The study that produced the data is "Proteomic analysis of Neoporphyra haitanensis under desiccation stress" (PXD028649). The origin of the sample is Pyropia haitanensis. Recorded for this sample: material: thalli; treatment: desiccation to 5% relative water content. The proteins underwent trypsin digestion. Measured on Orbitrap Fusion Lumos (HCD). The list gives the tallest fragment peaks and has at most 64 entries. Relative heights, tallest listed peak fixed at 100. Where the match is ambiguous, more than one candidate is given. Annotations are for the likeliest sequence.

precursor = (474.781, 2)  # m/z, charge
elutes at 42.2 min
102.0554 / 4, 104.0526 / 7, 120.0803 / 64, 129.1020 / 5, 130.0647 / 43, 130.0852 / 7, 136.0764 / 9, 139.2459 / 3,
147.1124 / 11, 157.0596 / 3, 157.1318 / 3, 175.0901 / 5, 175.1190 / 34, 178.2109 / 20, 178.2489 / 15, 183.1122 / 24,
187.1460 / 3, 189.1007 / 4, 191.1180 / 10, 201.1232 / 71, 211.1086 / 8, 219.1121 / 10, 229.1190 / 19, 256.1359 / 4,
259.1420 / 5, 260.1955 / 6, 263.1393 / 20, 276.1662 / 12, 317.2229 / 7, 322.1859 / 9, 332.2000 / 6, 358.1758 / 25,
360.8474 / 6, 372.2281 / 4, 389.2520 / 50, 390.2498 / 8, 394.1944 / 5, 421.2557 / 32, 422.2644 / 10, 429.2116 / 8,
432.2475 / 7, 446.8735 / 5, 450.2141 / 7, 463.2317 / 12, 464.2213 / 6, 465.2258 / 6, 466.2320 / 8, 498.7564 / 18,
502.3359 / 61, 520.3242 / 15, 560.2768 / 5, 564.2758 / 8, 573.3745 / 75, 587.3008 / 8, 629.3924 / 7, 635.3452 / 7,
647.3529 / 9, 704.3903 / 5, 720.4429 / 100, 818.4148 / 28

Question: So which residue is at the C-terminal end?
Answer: Arginine (R).

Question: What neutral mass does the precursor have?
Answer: Neutral mass: 947.547 Da; formula: (m/z − 1.00728) × 2.

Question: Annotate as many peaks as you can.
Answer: y1 +R 175.1190, y2 +T 276.1662, y3 +L 389.2520, y4 +I 502.3359, y5 +A 573.3745, y6 +F 720.4429, b2 +EV 229.1190, y2-NH3 259.1420, y3-NH3 372.2281, b2-H2O 211.1086, b3-H2O 358.1758, b4-H2O 429.2116, a1 102.0554, a2 201.1232, int(FA-CO) 191.1180, int(FA) 219.1121, int(FAI) 332.2000, Imm-F 120.0803

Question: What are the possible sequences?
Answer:
1) EVFAILTR, 99%

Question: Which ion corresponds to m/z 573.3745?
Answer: The ion y5 accounts for m/z 573.3745: the last 5 residues (AILTR), charge 1+.